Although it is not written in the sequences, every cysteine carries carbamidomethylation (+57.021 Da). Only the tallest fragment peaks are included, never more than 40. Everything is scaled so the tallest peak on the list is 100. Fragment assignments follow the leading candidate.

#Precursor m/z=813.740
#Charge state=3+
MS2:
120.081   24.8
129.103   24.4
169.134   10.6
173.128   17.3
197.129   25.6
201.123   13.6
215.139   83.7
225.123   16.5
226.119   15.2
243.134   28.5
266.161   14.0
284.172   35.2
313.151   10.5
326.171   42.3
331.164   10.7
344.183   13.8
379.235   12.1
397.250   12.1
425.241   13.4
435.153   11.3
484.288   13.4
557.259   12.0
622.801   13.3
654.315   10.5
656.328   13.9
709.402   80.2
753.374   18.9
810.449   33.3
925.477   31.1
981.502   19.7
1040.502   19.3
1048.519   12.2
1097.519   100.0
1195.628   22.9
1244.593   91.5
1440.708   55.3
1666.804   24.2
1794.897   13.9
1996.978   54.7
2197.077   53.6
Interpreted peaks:
120.081: imm. F
129.103: y1-H2O
169.134: internal-PV-CO
173.128: internal-TV-CO
197.129: internal-PV
201.123: internal-TV
215.139: a2
225.123: b2-H2O
226.119: internal-PQ
243.134: b2
266.161: y2-H2O
284.172: y2
313.151: internal-PQS
326.171: b3-H2O
331.164: internal-SDK
344.183: b3
397.250: y3
425.241: b4-H2O
435.153: internal-FGDD
484.288: y4
622.801: y11++
709.402: y6
810.449: y7
925.477: y8
981.502: b9-H2O
1040.502: y9
1048.519: y19++
1097.519: y10
1195.628: b11
1244.593: y11
1440.708: y13
1666.804: y15
1794.897: y16
1996.978: y18
2197.077: y20
Hits:
* ELTVSDKPEPVFGDDTPQSIHK (prob. 0.99)
Modified residues: none
Calculated monoisotopic mass: 2438.1965 Da
Share of listed intensity explained: 94%
Bond coverage: 15 of 21
Measured neutral mass: 2438.198 Da
Residues the ladder does not order: E1-L2, S5-D6, P8-E9, P10-V11, P17-Q18, H21-K22

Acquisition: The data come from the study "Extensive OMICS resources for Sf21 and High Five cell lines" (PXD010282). Species listed for the study: Spodoptera frugiperda and Trichoplusia ni. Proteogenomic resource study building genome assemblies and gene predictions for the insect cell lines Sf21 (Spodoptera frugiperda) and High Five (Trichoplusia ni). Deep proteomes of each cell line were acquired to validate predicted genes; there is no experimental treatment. The proteins had been digested by trypsin. Where isotope peaks gave a fragment's charge, it was converted to its singly charged m/z.